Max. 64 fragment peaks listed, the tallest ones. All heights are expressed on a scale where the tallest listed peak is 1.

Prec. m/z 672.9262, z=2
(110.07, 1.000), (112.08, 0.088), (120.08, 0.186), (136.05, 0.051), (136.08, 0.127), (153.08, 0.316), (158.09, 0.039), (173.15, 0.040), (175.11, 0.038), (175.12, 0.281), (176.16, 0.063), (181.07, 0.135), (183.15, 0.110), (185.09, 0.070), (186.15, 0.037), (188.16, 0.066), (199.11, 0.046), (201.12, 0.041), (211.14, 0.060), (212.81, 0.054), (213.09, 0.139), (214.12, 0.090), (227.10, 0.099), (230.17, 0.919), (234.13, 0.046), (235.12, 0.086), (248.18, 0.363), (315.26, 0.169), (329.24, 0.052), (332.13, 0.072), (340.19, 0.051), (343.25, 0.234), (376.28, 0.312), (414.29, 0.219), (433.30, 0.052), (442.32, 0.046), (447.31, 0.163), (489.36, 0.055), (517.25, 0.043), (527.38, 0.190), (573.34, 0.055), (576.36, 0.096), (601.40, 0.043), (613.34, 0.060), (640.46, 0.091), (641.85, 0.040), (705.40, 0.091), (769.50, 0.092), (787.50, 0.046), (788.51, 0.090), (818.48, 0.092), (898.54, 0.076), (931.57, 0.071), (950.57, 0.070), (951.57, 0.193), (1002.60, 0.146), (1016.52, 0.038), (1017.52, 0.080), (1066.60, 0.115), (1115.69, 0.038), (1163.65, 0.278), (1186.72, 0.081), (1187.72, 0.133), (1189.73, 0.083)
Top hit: (+229.16)-IALLEEAK(+229.16)
ID confidence: 98%
Molecular formula: C56[13C]8H111N11[15N]2O17
Monoisotopic mass: 1343.8430 Da
Bond coverage: 7 of 7
Precursor neutral mass: 1343.838 Da
Ions assigned: intact tag 230.17; a1 315.26; b1 343.25; y1 376.28; b2 414.29; y2 447.31; b3 527.38; y3 576.36; b4 640.46; y4 705.40; b5 769.50; y5 818.48; b6 898.54; y6 931.57; b7-H2O 951.57; y7 1002.60

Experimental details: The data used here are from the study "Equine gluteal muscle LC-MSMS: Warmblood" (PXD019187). The sample was obtained from Equus caballus. Conditions of this sample: strain: Warmblood; material: gluteus medius muscle; mixed groups: myofibrillar myopathy and control horses in one TMT10 set; extract: RIPA buffer protein extract, tryptic peptides. The protease used was trypsin. The measurements were made on Q Exactive HF.